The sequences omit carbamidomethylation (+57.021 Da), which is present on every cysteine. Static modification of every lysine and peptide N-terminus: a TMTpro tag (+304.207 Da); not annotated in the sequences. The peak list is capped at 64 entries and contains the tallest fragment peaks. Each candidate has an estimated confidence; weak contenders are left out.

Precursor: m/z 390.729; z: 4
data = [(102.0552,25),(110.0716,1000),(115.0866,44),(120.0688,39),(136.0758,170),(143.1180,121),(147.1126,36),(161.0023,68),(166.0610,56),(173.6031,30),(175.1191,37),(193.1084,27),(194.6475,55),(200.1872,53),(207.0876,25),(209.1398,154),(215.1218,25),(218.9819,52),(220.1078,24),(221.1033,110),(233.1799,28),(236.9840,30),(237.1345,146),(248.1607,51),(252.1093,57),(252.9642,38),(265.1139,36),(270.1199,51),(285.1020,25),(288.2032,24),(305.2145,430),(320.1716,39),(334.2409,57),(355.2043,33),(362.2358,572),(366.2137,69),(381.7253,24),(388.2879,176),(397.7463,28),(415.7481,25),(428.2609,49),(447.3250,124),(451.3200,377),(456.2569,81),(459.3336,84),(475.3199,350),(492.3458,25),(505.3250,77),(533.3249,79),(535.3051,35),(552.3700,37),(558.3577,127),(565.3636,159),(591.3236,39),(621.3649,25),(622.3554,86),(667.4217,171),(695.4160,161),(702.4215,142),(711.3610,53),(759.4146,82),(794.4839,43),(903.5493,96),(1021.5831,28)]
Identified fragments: imm H 110.07; HV-28 internal 209.14; HV internal 237.13; HN internal 252.11; M(+15.99)H internal 285.10; whole tag 305.21; a(1) 334.24; b(1) 362.24; a(2) 447.33; y(1) 451.32; b(2) 475.32; b(3)-64 558.36; y(2) 565.36; y(7)-17^2 591.32; b(3) 622.36; b(4)-64 695.42; y(3) 702.42; b(4) 759.41; b(5)-64 794.48; y(6)-64 1021.58
Peptide matches:
  GLM(+15.99)HVHNK - 0.99
PTMs: oxidation on M3
Elemental formula: C56[13C]14H116N16[15N]4O17S
Calculated mass: 1558.8899 Da
Bond coverage: 7 of 7
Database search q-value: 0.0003
Protein: Glucosamine-6-phosphate deaminase 2 (GNPDA2, Q8TDQ7)
Location: 257-264
Taxon: Homo sapiens
Residues whose order the peaks leave open: none

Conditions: The sample comes from Homo sapiens. Recorded for this sample: strain: HepaRG. Cleaved with trypsin.